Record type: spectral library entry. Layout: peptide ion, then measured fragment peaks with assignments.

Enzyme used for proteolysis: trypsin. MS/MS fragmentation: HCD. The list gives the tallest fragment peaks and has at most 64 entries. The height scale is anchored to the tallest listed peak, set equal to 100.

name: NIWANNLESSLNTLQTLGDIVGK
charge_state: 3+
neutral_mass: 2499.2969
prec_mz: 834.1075
x: [200.139,204.134,228.134,303.202,187.144,588.338,201.123,286.139,326.170,183.113,802.470,215.139,175.119,199.180,414.210,913.503,186.123,173.128,185.164,216.097,187.107,242.149,226.118,416.288,229.118,930.533,701.431,243.132,186.087,212.102,197.128,183.149,765.389,229.093,185.128,235.121,498.218,198.088,485.250,311.171,227.175,599.298,387.187,199.107,709.391,213.159,369.181,531.311,713.336,294.182,372.166,233.164,912.511,921.489,302.149,329.184,325.186,809.397,184.072,270.143,211.144,919.485,297.155,342.177]
RelativeIntensity: [100,45,44,28,22,22,22,22,20,19,18,17,17,15,15,15,14,14,13,13,13,12,12,11,11,10,10,10,10,10,9,9,9,9,9,9,9,9,9,8,8,8,8,8,8,8,8,7,7,7,7,7,7,7,7,7,6,6,6,6,6,6,6,6]
ann: ["a2","y2","b2","y3","int. TL-CO","y6","int. SL","int. LGD",null,"int. SL-H2O","y8","int. TL",null,null,"b3","y9-NH3","y2-H2O","int. SL-CO","int. IV-CO","int. NT","y2-NH3","int. LQ",null,"y4","int. DI","y9","y7","int. LE","int. AN",null,"int. TL-H2O",null,null,"int. NN",null,null,null,"int. NT-H2O","b4","int. LNT-H2O",null,"b5","int. TLGD",null,null,"int. IV",null,"y5","b6",null,"int. WAN",null,"y9-H2O",null,null,"int. LNT",null,"b7-NH3",null,null,null,null,null,"int. NNL"]
Certainty: 99%

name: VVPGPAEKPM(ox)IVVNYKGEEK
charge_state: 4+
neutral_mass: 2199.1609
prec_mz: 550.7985
x: [171.149,155.081,221.128,462.217,240.134,175.119,186.123,187.144,169.097,258.144,176.107,438.247,966.491,199.144,231.114,226.118,867.420,276.155,738.397,587.303,207.113,355.161,590.317,249.124,214.118,818.459,199.180,244.165,298.138,215.138,378.209,625.314,201.087,753.378,245.096,509.283,181.097,185.128,851.488,358.181,197.128,624.310,840.428,737.396,173.092,1358.739,159.091,452.213,1065.554,427.743,169.134,204.135,183.113,157.133,504.780,344.197,201.123,250.121,187.072,239.095,173.128,292.167,323.171,226.153]
RelativeIntensity: [100,80,44,43,39,39,36,33,33,32,31,31,28,28,27,26,23,23,23,23,23,22,22,21,20,20,20,18,18,17,17,17,17,16,16,16,16,16,14,13,13,13,13,13,13,13,12,12,12,12,11,11,11,11,11,11,11,11,11,11,11,11,11,11]
ann: ["a2",null,null,"y4",null,null,null,null,null,"y2-H2O",null,"b9²⁺","y8","b2",null,"int. GPA","y7","y2",null,null,null,"int. GPAE","y5",null,null,null,null,null,"int. PAE",null,null,null,null,"y6",null,null,null,null,null,"int. PM(ox)I",null,null,"y14²⁺",null,null,null,null,"int. PGPAE","y9",null,null,null,null,null,null,null,null,null,null,null,null,null,"int. PGPA",null]
Certainty: 98%